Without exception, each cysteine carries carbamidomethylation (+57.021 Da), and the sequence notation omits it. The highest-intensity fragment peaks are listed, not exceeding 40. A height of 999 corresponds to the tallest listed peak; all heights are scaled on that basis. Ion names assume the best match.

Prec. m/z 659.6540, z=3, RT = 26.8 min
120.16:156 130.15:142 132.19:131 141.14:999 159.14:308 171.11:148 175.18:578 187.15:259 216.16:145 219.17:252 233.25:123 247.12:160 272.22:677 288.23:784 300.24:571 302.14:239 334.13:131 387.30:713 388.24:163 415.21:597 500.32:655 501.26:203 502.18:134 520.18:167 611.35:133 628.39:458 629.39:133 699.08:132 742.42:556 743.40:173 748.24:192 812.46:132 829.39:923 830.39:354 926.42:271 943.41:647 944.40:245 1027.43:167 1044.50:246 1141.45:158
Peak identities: 175.18 y1+ +R, 288.23 y2+ +L, 387.30 y3+ +V, 500.32 y4+ +L, 628.39 y5+ +Q, 742.42 y6+ +N, 829.39 y7+ +S, 943.41 y8+ +N, 1044.50 y9+ +T, 300.24 b2+ +IW, 415.21 b3+ +D, 748.24 b6+ +MSD, 611.35 y5-NH3+, 812.46 y7-NH3+, 926.42 y8-NH3+, 1027.43 y9-NH3+, 272.22 a2+, 159.14 imm. W, 388.24 y3+ iso1, 501.26 y4+ iso1, 629.39 y5+ iso1, 743.40 y6+ iso1, 830.39 y7+ iso1, 944.40 y8+ iso1
First choice: IWDMSDANTNSNQLVLR (near certain)
Calculated monoisotopic mass: 1975.9422 Da | Matched intensity: 74% | Backbone bonds with an ion: 12 of 16 | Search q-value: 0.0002 | Species: Drosophila melanogaster | Observed mass: 1975.940 Da

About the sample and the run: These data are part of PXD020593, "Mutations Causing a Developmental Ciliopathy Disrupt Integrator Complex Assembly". Species in the dataset: Drosophila melanogaster and Homo sapiens. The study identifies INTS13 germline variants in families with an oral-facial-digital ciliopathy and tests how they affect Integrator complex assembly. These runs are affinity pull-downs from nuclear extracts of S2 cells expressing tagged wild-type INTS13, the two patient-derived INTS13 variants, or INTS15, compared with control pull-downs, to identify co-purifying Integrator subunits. Enzyme used for proteolysis: trypsin. The instrument used was Orbitrap Fusion. MS2 resolution: low (0.5 m/z tolerance).